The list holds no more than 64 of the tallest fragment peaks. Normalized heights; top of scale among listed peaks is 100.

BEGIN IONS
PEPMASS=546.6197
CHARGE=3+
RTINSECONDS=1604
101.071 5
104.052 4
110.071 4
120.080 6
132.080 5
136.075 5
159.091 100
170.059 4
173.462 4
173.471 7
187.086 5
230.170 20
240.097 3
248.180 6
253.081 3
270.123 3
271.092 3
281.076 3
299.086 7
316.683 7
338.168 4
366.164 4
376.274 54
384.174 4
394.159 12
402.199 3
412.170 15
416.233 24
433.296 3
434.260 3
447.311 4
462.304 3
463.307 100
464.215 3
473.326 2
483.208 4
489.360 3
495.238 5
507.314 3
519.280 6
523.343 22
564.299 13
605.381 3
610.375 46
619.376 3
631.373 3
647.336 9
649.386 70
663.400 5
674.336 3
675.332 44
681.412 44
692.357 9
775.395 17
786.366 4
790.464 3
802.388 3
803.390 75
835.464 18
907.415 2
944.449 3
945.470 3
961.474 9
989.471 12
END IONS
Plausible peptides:
1. [TMT6plex]-GEMQQWWSK[TMT6plex], confident, 99%
Modifications: a TMT 6/10/11-plex tag on the N-terminus and a TMT 6/10/11-plex tag on K9 | Chemical formula: C69[13C]8H114N16[15N]2O19S | Monoisotopic mass: 1636.8437 Da | Bond coverage: 6 of 8 | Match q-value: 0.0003 | Protein: Phosphoribosylformylglycinamidine synthase (CTHT_0031290, G0S4K1) | Organism: Chaetomium thermophilum | Residues the ladder does not order: G1-E2, M3-Q4
Explained peaks:
ion	m/z
y1	376.274
y2	463.307
y3	649.386
y4	835.464
b2	416.233
b4	675.332
b5	803.390
b6	989.471
y3-H2O	631.373
y3-NH3^2	316.683
b5-NH3	786.366
a3	519.280
a4	647.336
a5	775.395
a6	961.474
imm Q	101.071
imm M	104.052
imm W	159.091
whole tag	230.170

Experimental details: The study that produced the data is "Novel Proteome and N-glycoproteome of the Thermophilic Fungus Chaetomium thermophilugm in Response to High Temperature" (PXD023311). The origin of the sample is Thermochaetoides thermophila. Sample details: strain: CGMCC 3.17990; material: mycelium; medium: CCM medium; time: 3 days growth; temperature: 30, 50 and 55 °C mixed in one TMT set; fraction: 13. enzyme=trypsin. Fragment spectra were generated by HCD and measured on Q Exactive Plus.